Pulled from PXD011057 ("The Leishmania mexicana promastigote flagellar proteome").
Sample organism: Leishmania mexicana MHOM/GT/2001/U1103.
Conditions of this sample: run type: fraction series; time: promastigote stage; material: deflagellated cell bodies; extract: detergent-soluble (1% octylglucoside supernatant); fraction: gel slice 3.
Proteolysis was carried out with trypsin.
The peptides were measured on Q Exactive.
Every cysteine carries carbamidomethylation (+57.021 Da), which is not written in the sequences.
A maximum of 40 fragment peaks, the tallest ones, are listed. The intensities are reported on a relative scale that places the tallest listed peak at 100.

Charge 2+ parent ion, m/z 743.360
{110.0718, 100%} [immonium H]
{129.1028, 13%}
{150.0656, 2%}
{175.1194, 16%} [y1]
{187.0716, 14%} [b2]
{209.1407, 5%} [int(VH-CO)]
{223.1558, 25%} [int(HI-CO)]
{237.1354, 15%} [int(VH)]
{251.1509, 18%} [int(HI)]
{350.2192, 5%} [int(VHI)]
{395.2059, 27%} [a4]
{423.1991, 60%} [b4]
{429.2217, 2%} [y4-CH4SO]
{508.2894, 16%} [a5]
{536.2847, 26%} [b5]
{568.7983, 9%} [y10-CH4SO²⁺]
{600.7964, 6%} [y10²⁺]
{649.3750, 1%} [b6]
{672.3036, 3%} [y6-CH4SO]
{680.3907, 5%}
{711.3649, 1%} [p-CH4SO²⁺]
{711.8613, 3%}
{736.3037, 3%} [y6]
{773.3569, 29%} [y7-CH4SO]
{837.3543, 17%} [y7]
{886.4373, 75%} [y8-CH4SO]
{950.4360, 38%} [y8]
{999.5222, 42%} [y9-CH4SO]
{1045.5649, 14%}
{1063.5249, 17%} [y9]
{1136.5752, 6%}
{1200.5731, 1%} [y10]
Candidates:
1. GEVHIITNEM[Oxidation]GNR	0.99
Molecular formula: C60H100N20O22S | Theoretical neutral mass: 1484.7042 Da | Intensity explained: 93% | Backbone bonds with an ion: 7 of 12 | From protein: Glucose-regulated protein 78 (LMXM_28_1200, E9AZT9) | Location: 55-67 | Organism: Leishmania mexicana